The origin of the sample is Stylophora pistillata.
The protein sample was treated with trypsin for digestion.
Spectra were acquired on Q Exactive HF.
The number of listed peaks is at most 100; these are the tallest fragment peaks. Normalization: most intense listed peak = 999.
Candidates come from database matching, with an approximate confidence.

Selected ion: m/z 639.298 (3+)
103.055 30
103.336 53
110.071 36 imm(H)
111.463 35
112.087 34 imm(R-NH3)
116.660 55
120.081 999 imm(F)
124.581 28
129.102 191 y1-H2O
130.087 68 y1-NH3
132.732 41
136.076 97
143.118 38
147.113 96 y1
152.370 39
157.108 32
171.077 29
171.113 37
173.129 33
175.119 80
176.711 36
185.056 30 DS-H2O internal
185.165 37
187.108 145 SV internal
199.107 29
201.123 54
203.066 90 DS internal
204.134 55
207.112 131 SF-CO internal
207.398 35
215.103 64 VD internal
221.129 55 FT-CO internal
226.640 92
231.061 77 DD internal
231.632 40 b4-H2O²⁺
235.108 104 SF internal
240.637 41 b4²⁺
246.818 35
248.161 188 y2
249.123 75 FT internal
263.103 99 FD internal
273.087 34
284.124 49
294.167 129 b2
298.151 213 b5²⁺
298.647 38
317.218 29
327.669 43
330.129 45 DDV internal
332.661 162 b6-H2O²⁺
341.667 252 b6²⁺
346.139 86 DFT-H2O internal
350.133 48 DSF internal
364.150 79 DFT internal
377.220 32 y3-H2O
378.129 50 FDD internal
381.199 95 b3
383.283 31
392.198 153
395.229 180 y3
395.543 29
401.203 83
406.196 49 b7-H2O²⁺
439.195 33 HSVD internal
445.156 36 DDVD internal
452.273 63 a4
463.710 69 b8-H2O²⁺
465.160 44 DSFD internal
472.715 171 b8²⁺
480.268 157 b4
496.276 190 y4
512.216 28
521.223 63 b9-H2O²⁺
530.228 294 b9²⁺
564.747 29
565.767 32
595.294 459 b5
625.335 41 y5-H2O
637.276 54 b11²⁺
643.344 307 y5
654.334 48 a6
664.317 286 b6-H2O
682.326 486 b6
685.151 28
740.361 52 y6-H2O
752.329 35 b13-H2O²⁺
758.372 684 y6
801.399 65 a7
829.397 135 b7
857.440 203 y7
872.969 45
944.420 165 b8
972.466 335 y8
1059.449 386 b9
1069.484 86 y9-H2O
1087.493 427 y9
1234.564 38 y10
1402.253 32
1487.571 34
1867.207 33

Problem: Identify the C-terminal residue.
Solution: Lysine (K).

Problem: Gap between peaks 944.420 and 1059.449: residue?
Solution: That is a gap of 115.029, so it matches aspartate (D) (residue mass 115.027).

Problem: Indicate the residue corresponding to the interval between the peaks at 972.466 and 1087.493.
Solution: Difference 115.027, in line with aspartate (D) (residue mass 115.027).

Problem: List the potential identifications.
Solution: RHSVDSFDDVDFTFTK (99%)

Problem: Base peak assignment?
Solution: That's imm(F) at m/z 120.081, in other words the immonium ion of phenylalanine.